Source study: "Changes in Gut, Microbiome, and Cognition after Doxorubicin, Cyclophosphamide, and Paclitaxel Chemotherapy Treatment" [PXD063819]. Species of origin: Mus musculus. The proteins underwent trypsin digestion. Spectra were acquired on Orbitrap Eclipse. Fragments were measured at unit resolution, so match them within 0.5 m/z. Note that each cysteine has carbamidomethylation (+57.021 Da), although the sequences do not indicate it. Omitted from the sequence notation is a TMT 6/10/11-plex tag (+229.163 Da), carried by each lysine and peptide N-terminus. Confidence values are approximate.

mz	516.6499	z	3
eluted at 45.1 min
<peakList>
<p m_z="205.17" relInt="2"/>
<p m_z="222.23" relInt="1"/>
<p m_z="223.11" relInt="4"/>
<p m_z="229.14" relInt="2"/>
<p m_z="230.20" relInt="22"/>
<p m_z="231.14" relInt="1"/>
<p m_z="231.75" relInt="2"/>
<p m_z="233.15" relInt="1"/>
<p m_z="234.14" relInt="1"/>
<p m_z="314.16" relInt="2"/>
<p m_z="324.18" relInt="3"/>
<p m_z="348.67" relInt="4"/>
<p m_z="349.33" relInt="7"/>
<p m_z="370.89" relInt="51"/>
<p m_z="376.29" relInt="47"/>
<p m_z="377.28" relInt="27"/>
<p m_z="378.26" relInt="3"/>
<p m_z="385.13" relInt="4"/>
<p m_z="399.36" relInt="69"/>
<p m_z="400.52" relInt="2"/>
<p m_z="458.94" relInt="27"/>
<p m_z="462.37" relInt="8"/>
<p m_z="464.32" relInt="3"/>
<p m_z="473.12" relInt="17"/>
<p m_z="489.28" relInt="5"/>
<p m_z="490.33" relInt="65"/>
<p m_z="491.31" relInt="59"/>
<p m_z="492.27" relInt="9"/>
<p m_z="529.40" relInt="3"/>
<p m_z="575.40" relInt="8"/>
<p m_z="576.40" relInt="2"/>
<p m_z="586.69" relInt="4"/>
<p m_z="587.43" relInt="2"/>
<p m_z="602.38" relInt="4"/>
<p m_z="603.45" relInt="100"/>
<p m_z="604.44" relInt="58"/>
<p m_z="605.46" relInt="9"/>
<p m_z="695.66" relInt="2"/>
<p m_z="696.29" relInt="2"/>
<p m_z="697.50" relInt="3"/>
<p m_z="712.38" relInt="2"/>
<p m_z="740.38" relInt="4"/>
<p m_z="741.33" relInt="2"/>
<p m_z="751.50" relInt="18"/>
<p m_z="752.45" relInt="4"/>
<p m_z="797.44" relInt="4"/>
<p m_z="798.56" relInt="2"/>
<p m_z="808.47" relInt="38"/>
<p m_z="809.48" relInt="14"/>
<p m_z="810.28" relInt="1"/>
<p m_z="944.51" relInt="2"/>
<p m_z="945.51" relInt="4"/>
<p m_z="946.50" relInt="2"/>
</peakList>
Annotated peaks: 376.29 [y1 +K] | 491.31 [y2 +D] | 604.44 [y3 +I] | 751.50 [y4 +F] | 808.47 [y5 +G] | 945.51 [y6 +H] | 490.33 [b2 +FI] | 603.45 [b3 +I] | 740.38 [b4 +H] | 370.89 [b4++] | 797.44 [b5 +G] | 399.36 [b5++] | 529.40 [b7++ +FI] | 349.33 [a1] | 462.37 [a2] | 575.40 [a3] | 473.12 [b6++ or y6++] | 492.27 [y2 13C] | 605.46 [y3 13C] | 741.33 [b4 13C] | 752.45 [y4 13C] | 798.56 [b5 13C] | 809.48 [y5 13C] | 946.50 [y6 13C]
Suggested sequence: FIIHGFIDK
Conf.: very strong, 99%
Modified residues: only the fixed ones | Calculated mass: 1546.9277 Da | Cleavages seen: 7 of 8 | Stretches of unproven order: F1-I2